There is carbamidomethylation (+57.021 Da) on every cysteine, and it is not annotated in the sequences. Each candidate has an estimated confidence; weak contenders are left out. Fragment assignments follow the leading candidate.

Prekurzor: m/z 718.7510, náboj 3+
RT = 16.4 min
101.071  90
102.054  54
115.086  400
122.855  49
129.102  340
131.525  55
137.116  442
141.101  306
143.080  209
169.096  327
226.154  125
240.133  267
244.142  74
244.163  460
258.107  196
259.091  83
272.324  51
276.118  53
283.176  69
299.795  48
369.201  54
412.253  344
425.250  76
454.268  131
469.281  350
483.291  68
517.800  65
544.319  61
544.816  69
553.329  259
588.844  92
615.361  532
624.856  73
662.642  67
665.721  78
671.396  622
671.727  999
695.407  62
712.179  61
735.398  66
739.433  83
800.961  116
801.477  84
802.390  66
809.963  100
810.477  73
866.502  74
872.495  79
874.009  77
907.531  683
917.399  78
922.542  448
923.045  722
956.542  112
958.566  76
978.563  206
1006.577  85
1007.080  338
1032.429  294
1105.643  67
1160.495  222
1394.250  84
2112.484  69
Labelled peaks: imm(Q) at 101.071, a2 at 115.086, y1-H2O at 129.102, b2 at 143.080, y2-H2O at 226.154, b3 at 240.133, y2 at 244.163, y4 at 412.253, int(PKAQ) at 425.250, y9^2 at 454.268, y5 at 483.291, b12^2 at 588.844, b13-H2O^2 at 615.361, y20^3 at 671.396, y20^3 isotope at 671.727, b8 at 735.398, y7 at 739.433, y16^2 at 809.963, y8 at 810.477, y17^2 at 874.009, y9 at 907.531, y18^2 at 922.542, y18^2 isotope at 923.045, y10 at 978.563, y20^2 at 1006.577
Candidates, best first: {"AAPAPKAQKGQKAPAQKAPAPK": "99%"}
Modified residues: none
Chemical formula: C96H164N30O26
Calculated mass: 2153.2433 Da
Protein: Large ribosomal subunit protein eL14 (RPL14, P50914)
Measured neutral mass: 2153.231 Da
Order taken from the database: A7-Q8, K9-K12, Q16-K17, P19-A20, P21-K22

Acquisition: Sample species: Homo sapiens. Sample conditions: material: cell lysate; method: SILAC, Q Exactive; silac pair: MCF-10A vs MCF-7. Digestion: trypsin. Fragmentation technique: HCD.